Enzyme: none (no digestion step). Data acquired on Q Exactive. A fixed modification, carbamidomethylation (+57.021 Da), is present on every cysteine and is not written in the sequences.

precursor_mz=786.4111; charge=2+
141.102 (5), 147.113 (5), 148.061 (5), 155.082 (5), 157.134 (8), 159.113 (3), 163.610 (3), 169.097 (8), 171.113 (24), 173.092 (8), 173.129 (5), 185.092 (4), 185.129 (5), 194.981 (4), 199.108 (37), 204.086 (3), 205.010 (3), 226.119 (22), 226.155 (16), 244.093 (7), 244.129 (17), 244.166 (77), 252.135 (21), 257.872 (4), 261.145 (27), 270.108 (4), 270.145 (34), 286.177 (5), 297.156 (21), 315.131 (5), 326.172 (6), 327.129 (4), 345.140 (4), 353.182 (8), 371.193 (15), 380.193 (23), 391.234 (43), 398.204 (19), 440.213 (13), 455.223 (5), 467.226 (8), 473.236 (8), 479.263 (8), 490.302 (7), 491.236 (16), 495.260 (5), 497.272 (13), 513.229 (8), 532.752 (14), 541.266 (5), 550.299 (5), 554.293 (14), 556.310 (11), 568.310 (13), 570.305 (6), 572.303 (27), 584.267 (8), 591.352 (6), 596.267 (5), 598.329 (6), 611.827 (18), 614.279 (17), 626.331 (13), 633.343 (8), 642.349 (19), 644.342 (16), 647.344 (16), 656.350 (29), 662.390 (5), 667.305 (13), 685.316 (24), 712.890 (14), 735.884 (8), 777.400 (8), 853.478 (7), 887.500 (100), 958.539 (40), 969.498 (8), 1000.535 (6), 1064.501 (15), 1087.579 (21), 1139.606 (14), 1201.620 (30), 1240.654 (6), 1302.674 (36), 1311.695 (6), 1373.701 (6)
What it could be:
* TPATNEAPQATVFPK (99%)
PTMs: none | Theoretical neutral mass: 1570.7991 Da | Explained intensity: 63% | Bonds covered: 13 of 14 | Protein: H-2 class II histocompatibility antigen, A-B alpha chain (H2-Aa, P14434) | Neutral mass: 1570.808 Da
Peak labels:
| m/z | ion |
|---|---|
| 147.113 | y1 |
| 244.166 | y2 |
| 391.234 | y3 |
| 490.302 | y4 |
| 591.352 | y5 |
| 662.390 | y6 |
| 887.500 | y8 |
| 958.539 | y9 |
| 1087.579 | y10 |
| 1201.620 | y11 |
| 1302.674 | y12 |
| 1373.701 | y13 |
| 735.884 | y14 2+ |
| 199.108 | b2 |
| 270.145 | b3 |
| 371.193 | b4 |
| 614.279 | b6 |
| 685.316 | b7 |
| 226.155 | y2-H2O |
| 252.135 | b3-H2O |
| 353.182 | b4-H2O |
| 467.226 | b5-H2O |
| 596.267 | b6-H2O |
| 667.305 | b7-H2O |
| 1064.501 | b11-H2O |
| 171.113 | a2 |
| 777.400 | precursor-H2O 2+ |
| 141.102 | PA-CO internal |
| 155.082 | AT-H2O internal |
| 169.097 | PA internal |
| 173.092 | AT internal |
| 226.119 | PQ internal |
| 244.093 | NE internal |
| 297.156 | APQ internal |
| 315.131 | NEA internal |
| 327.129 | TNE-H2O internal |
| 345.140 | TNE internal |
| 398.204 | PQAT internal |
| 497.272 | PQATV internal |
| 513.229 | PATNE internal |
| 584.267 | PATNEA internal |
| 644.342 | PQATVF internal |